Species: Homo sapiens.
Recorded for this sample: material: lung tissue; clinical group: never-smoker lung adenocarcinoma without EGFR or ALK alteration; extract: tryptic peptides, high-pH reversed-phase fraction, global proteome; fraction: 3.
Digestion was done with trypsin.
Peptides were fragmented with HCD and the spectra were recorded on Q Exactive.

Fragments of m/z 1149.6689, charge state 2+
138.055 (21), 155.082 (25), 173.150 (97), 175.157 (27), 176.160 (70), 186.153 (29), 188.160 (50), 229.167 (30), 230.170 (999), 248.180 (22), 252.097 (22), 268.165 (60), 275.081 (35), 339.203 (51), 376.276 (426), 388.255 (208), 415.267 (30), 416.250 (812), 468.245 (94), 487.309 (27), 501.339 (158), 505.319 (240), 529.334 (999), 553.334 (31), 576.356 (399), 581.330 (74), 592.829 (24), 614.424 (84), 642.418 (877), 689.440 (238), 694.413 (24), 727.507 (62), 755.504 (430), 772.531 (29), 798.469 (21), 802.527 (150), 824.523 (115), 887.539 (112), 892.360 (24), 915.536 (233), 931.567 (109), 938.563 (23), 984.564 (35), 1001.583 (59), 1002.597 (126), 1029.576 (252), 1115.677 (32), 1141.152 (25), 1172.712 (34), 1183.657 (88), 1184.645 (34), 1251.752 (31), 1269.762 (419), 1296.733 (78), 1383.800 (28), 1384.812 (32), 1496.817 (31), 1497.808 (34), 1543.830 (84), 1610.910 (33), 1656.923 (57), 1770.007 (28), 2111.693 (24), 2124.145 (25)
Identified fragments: y1 +K[TMT6plex] at 376.276 | y2 +E at 505.319 | y3 +A at 576.356 | y4 +I at 689.440 | y5 +L at 802.527 | y6 +E at 931.567 | y7 +A at 1002.597 | y9 +GL at 1172.712 | y10 +P at 1269.762 | y11 +N at 1383.800 | y12 +C[Carbamidomethyl] at 1543.830 | y13 +L at 1656.923 | y14 +L at 1770.007 | b1 +[TMT6plex]-W at 416.250 | b2 +L at 529.334 | b3 +L at 642.418 | b4 +L at 755.504 | b5 +C[Carbamidomethyl] at 915.536 | b6 +N at 1029.576 | b8 +PG at 1183.657 | b9 +L at 1296.733 | b11 +AE at 1496.817 | y2-H2O at 487.309 | y10-H2O at 1251.752 | a1 at 388.255 | a2 at 501.339 | a3 at 614.424 | a4 at 727.507 | a5 at 887.539 | a6 at 1001.583 | parent-NH3 2+ at 1141.152 | internal-PG at 155.082 | internal-PGL at 268.165 | internal-C[Carbamidomethyl]N at 275.081 | internal-PGLA at 339.203 | internal-PGLAE at 468.245 | internal-PGLAEL at 581.330 | cleaved tag at 230.170 | y11 iso1 at 1384.812 | b11 iso1 at 1497.808
Proposed peptides:
* [TMT6plex]-WLLLC[Carbamidomethyl]NPGLAELIAEK[TMT6plex], high
PTMs: a TMT 6/10/11-plex tag on the N-terminus, carbamidomethylation on C5 and a TMT 6/10/11-plex tag on K16 | Chemical formula: C101[13C]8H178N22[15N]2O27S | Theoretical neutral mass: 2297.3223 Da | Precursor error: +0.4 ppm | Cleavages seen: 15 of 15 | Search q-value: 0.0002 | From protein: Glycogen phosphorylase, liver form (PYGL, P06737) | Location: 492-507 | Residues whose order the peaks leave open: none